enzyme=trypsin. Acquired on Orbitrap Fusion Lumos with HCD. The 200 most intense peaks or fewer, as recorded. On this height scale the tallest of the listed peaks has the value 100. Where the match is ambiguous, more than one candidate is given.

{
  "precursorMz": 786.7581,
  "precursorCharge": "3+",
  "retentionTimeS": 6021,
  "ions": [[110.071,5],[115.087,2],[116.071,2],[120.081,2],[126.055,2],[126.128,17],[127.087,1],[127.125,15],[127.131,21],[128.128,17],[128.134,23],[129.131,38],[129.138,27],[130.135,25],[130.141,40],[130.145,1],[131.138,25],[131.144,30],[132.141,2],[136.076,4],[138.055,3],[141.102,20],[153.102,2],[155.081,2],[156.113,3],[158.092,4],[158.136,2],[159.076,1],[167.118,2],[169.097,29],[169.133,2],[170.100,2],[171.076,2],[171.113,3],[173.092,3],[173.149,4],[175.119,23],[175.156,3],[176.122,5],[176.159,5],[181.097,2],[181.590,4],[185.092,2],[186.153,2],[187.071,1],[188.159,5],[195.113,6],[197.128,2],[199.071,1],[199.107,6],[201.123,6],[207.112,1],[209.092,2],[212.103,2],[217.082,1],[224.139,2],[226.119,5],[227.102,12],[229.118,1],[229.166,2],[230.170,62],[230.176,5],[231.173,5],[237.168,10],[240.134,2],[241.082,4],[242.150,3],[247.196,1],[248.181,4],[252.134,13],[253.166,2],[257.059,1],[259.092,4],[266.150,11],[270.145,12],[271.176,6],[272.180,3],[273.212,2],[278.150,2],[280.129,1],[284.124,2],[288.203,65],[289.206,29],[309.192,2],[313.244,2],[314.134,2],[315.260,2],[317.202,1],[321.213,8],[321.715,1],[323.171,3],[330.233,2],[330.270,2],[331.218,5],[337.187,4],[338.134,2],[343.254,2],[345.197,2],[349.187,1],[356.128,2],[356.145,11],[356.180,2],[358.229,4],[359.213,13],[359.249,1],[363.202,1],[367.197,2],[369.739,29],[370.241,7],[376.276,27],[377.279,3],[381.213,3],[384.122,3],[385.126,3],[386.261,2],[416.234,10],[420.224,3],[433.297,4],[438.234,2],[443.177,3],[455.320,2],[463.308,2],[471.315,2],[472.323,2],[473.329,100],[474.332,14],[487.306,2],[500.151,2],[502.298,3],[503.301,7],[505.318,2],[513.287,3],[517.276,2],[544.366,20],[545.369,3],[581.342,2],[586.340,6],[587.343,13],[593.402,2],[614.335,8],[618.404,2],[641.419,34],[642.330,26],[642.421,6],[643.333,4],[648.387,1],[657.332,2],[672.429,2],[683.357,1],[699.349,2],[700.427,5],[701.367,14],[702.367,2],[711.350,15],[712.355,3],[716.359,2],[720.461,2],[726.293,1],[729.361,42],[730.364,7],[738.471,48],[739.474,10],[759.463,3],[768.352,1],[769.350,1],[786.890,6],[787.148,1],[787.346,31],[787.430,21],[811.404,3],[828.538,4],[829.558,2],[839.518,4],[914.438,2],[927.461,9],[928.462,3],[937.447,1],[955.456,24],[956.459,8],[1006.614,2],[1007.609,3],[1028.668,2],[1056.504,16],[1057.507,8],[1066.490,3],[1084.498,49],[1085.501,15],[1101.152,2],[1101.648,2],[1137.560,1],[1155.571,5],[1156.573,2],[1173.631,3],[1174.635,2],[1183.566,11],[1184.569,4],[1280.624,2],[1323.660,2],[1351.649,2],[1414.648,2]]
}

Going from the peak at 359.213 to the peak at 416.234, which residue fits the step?
The gap comes to 57.021. The residue that fits is glycine (G), residue mass 57.021.

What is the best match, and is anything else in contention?
- [+229.1629]-EGPESPEEVPAPATPPAPK[+229.1629] (99%)

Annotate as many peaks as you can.
y_2+ 473.329, tag ion 230.170, b_8+ 1084.498, y_5+ 738.471, b_5+ 729.361, reporter 130.141, reporter 129.131, y_4+ 641.419, reporter 131.144, y_5++ 369.739, int PA 169.097, y_1+ 376.276, reporter 129.138, b_4+ 642.330, reporter 130.135, reporter 131.138, b_7+ 955.456, reporter 128.134, reporter 127.131, int PA-CO 141.102, y_3+ 544.366, reporter 126.128, reporter 128.128, a_8+ 1056.504, b_5-H2O+ 711.350, b_8+ 13C 1085.501, reporter 127.125, y_2+ 13C 474.332, a_5+ 701.367, b_1+ 359.213, int PAT-H2O 252.134, int PAT 270.145, int PE 227.102, int PEE 356.145, b_9+ 1183.566, int PAP 266.150, b_2+ 416.234, y_2++ 237.168, y_5+ 13C 739.474, a_7+ 927.461, a_8+ 13C 1057.507, a_4+ 614.335, b_7+ 13C 956.459, y_4++ 321.213, y_5++ 13C 370.241, b_5+ 13C 730.364, int TP 199.107, y_4+ 13C 642.421, int PP 195.113, int EV-CO 201.123, a_1+ 331.218, a_9+ 1155.571, tag ion 13C 231.173, b_9+ 13C 1184.569, int EE-H2O 241.082, b_4+ 13C 643.333, y_6+ 839.518, int EE 259.092, int PAPA 337.187, int AT 173.092, y_3+ 13C 545.369, y_8+ 1007.609, b_3+ 513.287, a_7+ 13C 928.462, b_5-H2O+ 13C 712.355, b_8-H2O+ 1066.490, int ESPE 443.177, y_1+ 13C 377.279, int TP-CO 171.113, int PE-H2O 209.092, int SP 185.092, a_9+ 13C 1156.573, int TP-H2O 181.097, int PA 13C 170.100, int VP-CO 169.133, int VP 197.128, int GPE 284.124, int GP 155.081, int PES 314.134, int APA 240.134, a_5+ 13C 702.367, reporter 13C 132.141, int PEE-H2O 338.134, int PP-CO 167.118, int PAPAT 438.234, y_2-H2O+ 455.320, b_10+ 1280.624, int PATP 367.197, a_11+ 1323.660, b_11+ 1351.649, int EV 229.118, y_1-NH3+ 359.249, int GP-CO 127.087, int ES 217.082, reporter 130.145, int ES-H2O 199.071, b_7-H2O+ 937.447, y_4++ 13C 321.715, int PPAP 363.202

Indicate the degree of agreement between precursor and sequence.
Using the theoretical m/z of 786.7580, one obtains an error of +0.2 ppm.

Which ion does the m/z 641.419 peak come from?
The signal at m/z 641.419 is annotated y_4+: the last 4 residues (PAPK), charge 1+.